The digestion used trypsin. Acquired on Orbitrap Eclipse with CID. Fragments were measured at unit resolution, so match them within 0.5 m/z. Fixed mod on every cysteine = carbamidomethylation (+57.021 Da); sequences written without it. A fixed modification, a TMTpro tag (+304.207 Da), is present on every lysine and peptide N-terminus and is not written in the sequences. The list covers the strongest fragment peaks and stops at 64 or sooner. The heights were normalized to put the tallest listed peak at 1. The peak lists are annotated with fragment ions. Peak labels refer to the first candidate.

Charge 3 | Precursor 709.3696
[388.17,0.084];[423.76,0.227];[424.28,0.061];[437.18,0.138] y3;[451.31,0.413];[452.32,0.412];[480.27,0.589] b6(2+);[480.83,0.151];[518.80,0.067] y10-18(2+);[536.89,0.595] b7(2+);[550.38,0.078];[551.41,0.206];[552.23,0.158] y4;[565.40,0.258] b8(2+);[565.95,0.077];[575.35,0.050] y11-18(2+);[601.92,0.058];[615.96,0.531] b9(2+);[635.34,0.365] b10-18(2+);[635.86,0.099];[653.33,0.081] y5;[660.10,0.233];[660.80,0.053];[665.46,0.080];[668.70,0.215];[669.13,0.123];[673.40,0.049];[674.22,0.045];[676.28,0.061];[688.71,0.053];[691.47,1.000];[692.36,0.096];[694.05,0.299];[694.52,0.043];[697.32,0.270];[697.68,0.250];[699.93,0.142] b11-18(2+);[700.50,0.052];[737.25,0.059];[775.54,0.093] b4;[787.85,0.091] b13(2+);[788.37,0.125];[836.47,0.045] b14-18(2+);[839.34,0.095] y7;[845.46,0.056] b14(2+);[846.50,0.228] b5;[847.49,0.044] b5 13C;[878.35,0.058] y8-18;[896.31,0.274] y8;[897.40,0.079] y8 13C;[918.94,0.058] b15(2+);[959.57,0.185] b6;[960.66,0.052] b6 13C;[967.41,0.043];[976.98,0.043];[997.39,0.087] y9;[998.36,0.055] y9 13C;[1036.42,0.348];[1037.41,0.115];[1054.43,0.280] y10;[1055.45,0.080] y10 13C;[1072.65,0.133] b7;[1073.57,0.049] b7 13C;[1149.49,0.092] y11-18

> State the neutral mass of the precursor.
2125.087 Da, from (m/z − 1.00728) × 3.

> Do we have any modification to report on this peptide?
None.

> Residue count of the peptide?
The peptide has 17 residues.

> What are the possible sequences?
EELVALLGTGEGTDFDR 0.99

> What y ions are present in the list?
y3, y4, y5, y7, y8, y9 and y10.